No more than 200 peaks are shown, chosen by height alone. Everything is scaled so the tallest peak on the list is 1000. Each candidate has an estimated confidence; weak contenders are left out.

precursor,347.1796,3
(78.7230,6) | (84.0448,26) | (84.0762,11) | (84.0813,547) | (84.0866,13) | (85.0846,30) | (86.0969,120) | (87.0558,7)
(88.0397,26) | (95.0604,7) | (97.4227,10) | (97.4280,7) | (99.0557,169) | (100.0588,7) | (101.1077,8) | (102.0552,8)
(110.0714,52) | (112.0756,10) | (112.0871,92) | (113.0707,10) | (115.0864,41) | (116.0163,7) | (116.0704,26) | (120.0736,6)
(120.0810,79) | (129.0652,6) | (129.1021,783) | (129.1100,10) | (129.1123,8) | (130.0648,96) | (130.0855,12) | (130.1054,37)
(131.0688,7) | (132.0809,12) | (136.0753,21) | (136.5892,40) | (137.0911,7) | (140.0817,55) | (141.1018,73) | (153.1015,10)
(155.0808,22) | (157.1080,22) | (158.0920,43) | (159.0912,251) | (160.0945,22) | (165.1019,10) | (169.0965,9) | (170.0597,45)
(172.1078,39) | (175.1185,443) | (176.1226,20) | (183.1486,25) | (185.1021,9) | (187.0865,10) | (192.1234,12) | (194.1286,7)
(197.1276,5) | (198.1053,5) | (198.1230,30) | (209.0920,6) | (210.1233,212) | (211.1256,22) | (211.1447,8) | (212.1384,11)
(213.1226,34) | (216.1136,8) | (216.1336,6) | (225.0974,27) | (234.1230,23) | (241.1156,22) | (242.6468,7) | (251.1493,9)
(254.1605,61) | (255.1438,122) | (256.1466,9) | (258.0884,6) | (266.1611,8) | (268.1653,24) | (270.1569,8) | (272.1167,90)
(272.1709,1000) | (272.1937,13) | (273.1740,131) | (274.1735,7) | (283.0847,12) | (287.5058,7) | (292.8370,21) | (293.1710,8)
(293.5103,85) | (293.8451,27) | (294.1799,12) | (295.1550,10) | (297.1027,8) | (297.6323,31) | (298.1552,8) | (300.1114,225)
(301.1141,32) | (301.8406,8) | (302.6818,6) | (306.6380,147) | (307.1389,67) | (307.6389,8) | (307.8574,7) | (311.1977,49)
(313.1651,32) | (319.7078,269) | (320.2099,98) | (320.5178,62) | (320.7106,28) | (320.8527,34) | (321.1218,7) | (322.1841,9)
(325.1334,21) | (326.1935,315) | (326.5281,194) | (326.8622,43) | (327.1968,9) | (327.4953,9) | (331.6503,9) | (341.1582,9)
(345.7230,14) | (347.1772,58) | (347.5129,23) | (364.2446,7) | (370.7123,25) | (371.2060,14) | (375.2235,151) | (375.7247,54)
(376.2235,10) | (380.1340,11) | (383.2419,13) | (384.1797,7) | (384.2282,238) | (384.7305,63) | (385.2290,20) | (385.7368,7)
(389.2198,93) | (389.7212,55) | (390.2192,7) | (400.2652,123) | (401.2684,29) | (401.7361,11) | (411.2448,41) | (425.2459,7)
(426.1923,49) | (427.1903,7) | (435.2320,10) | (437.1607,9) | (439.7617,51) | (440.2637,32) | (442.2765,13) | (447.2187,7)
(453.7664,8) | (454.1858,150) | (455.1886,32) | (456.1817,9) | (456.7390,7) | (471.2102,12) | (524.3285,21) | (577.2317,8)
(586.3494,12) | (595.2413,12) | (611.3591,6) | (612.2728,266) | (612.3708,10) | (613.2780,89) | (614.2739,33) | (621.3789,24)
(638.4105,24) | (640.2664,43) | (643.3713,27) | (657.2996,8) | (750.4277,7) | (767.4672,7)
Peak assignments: 175.1185 [y1] | 272.1709 [y2] | 136.5892 [y2^2] | 400.2652 [y3] | 586.3494 [y4] | 643.3713 [y5] | 322.1841 [y5^2] | 370.7123 [y6^2] | 300.1114 [b2] | 454.1858 [b4] | 640.2664 [b5] | 157.1080 [y1-H2O] | 158.0920 [y1-NH3] | 254.1605 [y2-H2O] | 255.1438 [y2-NH3] | 383.2419 [y3-NH3] | 192.1234 [y3-NH3^2] | 283.0847 [b2-NH3] | 380.1340 [b3-NH3] | 437.1607 [b4-NH3] | 116.0163 [a1] | 272.1167 [a2] | 426.1923 [a4] | 612.2728 [a5] | 347.1772 [precursor^3] | 341.1582 [PGW internal] | 84.0813 [K-NH3 immonium] | 101.1077 [K immonium] | 112.0871 [R-NH3 immonium] | 129.1123 [R immonium] | 159.0912 [W immonium] | 85.0846 [K-NH3 immonium 13C] | 137.0911 [y2^2 13C] | 160.0945 [W immonium 13C] | 176.1226 [y1 13C] | 256.1466 [y2-NH3 13C] | 273.1740 [y2 13C] | 301.1141 [b2 13C] | 347.5129 [precursor^3 13C] | 401.2684 [y3 13C] | 455.1886 [b4 13C] | 613.2780 [a5 13C]
Top hit: C(+39.99)RPGWKPR (75%)
Neutral mass: 1038.517 Da

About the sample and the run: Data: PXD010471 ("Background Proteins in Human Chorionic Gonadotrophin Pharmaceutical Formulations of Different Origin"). Sample from Homo sapiens. The proteins had been digested by trypsin. Acquired on Q Exactive with HCD.